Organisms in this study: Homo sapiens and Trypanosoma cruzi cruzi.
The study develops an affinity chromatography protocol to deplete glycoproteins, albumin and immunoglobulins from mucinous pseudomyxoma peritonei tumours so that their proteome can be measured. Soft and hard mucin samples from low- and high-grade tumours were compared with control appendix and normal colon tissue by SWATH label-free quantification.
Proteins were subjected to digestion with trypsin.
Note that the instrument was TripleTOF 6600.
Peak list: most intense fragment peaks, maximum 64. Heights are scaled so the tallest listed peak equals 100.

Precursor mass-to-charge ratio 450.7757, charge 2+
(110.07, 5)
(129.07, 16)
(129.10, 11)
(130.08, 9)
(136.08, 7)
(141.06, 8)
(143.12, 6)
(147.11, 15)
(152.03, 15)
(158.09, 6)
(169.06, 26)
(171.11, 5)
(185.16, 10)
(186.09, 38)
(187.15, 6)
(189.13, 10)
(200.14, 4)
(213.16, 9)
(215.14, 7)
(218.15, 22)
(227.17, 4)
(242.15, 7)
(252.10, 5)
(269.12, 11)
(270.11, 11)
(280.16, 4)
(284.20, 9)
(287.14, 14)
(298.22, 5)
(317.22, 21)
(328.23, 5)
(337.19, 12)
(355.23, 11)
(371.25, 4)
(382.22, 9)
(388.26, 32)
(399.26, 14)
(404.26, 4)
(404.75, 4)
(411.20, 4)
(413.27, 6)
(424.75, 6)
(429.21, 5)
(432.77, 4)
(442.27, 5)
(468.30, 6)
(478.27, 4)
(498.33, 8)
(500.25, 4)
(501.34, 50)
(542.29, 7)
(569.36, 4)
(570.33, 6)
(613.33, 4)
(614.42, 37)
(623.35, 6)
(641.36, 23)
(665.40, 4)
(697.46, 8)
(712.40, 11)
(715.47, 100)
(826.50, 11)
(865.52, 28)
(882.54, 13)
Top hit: GQTLLAVAK
Certainty: high, 90%
Elemental formula: C40H73N11O12
Theoretical neutral mass: 899.5440 Da
Error: -8.0 ppm
Explained intensity: 60%
Source protein: Leucine-rich alpha-2-glycoprotein (LRG1, P02750)
Species: Homo sapiens
Fragment matches:
m/z 129.10: y1-H2O
m/z 130.08: y1-NH3
m/z 143.12: int(AV-CO)
m/z 147.11: y1
m/z 158.09: a2
m/z 169.06: b2-NH3
m/z 171.11: int(AV)
m/z 186.09: b2
m/z 200.14: y2-H2O
m/z 218.15: y2
m/z 269.12: b3-H2O
m/z 270.11: b3-NH3
m/z 284.20: int(LAV)
m/z 287.14: b3
m/z 317.22: y3
m/z 388.26: y4
m/z 399.26: int(TLLA)
m/z 413.27: y8-H2O++
m/z 501.34: y5
m/z 614.42: y6
m/z 665.40: b7-H2O
m/z 697.46: y7-H2O
m/z 715.47: y7
m/z 826.50: y8-NH3